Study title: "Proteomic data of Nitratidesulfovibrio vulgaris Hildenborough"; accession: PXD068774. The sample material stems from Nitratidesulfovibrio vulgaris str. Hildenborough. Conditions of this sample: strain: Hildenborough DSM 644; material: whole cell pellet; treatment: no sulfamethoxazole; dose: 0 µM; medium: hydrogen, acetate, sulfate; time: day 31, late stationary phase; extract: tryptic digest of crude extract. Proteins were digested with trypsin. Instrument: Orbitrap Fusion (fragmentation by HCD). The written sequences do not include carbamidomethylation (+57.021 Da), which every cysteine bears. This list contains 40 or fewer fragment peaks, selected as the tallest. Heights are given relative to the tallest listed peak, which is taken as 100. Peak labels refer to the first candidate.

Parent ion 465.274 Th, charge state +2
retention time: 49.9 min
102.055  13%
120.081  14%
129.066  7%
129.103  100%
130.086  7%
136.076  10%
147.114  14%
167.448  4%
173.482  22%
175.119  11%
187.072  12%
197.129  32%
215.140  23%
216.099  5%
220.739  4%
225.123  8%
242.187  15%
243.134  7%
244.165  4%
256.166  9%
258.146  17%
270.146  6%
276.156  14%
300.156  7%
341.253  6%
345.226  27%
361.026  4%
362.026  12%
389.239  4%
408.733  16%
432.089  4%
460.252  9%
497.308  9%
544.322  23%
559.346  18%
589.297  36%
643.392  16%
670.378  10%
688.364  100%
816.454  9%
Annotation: 175.12 y1 +R, 345.23 y3 +LG, 460.25 y4 +D, 589.30 y5 +E, 688.36 y6 +V, 816.45 y7 +K, 408.73 y7²⁺, 242.19 b2 +LK, 341.25 b3 +V, 102.06 imm(E)
Interpretation: LKVEDLGR
Estimated confidence: 0.99
Modifications: none
Chemical formula: C40H72N12O13
Calculated mass: 928.5342 Da
Bond coverage: 6 of 7
Protein: Transcription termination/antitermination protein NusA (nusA, Q72EQ9)
Residues: 101-108
Measured neutral mass: 928.533 Da